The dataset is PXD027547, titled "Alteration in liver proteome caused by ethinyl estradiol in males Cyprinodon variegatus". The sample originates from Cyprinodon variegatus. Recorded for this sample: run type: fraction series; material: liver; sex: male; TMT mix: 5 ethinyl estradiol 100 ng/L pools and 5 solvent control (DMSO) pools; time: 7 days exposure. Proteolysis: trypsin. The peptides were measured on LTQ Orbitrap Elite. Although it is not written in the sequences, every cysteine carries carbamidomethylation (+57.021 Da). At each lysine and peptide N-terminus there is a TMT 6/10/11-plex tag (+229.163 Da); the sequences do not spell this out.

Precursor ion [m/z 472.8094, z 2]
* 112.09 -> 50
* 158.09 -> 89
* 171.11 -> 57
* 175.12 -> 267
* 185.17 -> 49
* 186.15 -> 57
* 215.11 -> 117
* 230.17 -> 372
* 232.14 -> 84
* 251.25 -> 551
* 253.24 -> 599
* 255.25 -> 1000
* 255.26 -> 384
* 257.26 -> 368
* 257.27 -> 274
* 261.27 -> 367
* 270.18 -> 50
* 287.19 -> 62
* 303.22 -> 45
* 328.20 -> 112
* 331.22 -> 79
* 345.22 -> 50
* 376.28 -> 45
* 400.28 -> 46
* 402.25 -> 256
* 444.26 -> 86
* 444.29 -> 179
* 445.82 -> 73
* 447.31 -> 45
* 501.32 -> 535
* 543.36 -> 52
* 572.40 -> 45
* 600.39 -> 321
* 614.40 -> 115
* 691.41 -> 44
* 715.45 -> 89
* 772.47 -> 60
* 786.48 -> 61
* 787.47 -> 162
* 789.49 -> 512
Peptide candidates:
* TAVVIGR - 99%
Calculated mass: 943.6018 Da | Explained intensity: 36%
Matched peaks:
175.12 → y1
232.14 → y2
345.22 → y3
444.29 → y4
543.36 → y5
614.40 → y6
331.22 → b1
402.25 → b2
501.32 → b3
600.39 → b4
158.09 → y1-NH3
215.11 → y2-NH3
328.20 → y3-NH3
303.22 → a1
572.40 → a4
270.18 → int AVV
112.09 → imm(R-NH3)
230.17 → intact tag